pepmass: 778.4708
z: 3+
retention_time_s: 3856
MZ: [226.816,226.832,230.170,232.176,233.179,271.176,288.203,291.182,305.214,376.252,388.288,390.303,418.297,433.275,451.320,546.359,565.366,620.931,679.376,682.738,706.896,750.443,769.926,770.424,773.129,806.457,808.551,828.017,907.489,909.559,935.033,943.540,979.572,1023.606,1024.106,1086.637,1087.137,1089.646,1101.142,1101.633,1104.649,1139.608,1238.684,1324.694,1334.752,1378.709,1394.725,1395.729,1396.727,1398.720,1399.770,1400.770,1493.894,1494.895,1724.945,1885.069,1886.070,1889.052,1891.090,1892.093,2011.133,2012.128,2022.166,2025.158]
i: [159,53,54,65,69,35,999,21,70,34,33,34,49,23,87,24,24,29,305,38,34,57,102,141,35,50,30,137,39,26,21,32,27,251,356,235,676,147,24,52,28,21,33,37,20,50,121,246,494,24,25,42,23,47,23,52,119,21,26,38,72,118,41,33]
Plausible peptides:
- [TMTpro]-AK[TMTpro]K[TMTpro]GELDYLDLR: uncertain
- [TMTpro]-AK[TMTpro]K[TMTpro]GELDYIDLR: uncertain
I/L variants: identical fragment masses.
Observed mass: 2332.391 Da
Peak identities (first sequence): y2 +LR 288.203, y5 +YLD 679.376, y7 +LD 907.489, y11(2+) 979.572, b1 +[TMTpro]-A 376.252, b2 +K[TMTpro] 808.551, b3(2+) +K[TMTpro] 620.931, b7(2+) 828.017, b8(2+) +Y 909.559, b10(2+) +LD 1023.606, y2-NH3 271.176, cleaved tag 305.214, b10(2+)+i 1024.106

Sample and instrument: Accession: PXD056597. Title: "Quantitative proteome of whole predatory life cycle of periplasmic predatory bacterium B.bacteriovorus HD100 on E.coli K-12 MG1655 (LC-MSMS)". Species of origin: Bdellovibrio bacteriovorus HD100. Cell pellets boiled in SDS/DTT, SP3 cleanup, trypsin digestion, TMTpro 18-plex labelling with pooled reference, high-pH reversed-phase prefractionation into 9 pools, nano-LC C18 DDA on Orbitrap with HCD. Experimental condition: strain: HD100 and K-12 MG1655; material: cell pellet; genotype: wild type; medium: Ca/HEPES buffer. The proteins had been digested by trypsin. The mass spectrometer used for acquisition was Orbitrap Fusion Lumos.